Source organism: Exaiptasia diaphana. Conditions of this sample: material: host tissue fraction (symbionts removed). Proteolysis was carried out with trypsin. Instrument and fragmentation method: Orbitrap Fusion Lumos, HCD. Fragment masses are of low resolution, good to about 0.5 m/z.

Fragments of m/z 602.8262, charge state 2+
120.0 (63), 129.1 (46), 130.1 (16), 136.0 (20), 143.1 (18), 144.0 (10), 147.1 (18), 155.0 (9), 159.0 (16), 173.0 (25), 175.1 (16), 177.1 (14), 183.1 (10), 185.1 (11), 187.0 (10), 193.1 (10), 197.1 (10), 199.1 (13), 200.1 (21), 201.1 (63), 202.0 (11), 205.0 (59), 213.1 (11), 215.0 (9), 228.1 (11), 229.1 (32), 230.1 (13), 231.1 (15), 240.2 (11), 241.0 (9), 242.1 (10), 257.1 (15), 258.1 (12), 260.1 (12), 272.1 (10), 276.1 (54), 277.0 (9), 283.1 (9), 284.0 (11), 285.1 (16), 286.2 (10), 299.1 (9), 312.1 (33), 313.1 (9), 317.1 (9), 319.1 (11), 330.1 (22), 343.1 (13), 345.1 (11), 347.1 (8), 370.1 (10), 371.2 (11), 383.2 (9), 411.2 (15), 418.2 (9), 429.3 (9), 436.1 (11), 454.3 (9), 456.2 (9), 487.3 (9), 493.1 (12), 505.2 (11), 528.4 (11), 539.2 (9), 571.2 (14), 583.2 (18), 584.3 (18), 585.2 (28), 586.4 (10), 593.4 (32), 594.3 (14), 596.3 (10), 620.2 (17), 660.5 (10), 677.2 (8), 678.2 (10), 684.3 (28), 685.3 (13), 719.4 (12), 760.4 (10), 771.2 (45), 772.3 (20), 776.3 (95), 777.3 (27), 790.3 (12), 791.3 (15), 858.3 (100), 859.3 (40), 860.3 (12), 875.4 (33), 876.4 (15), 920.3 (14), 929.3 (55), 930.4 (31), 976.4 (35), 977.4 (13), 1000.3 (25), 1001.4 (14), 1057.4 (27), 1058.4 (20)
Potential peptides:
  DLTVGVDSTGIK (0.99)
Modifications: none
Formula: C51H89N13O20
Mass error: +2.6 ppm
Matched intensity: 30%
Bonds covered: 10 of 11
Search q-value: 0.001
What each peak is: 147.1 y1, 260.1 y2, 317.1 y3, 418.2 y4, 505.2 y5, 620.2 y6, 719.4 y7, 776.3 y8, 875.4 y9, 976.4 y10, 229.1 b2, 330.1 b3, 429.3 b4, 585.2 b6, 129.1 y1-H2O, 242.1 y2-H2O, 312.1 b3-H2O, 411.2 b4-H2O, 201.1 a2, 586.4 b6 M+1, 777.3 y8 M+1, 876.4 y9 M+1, 977.4 y10 M+1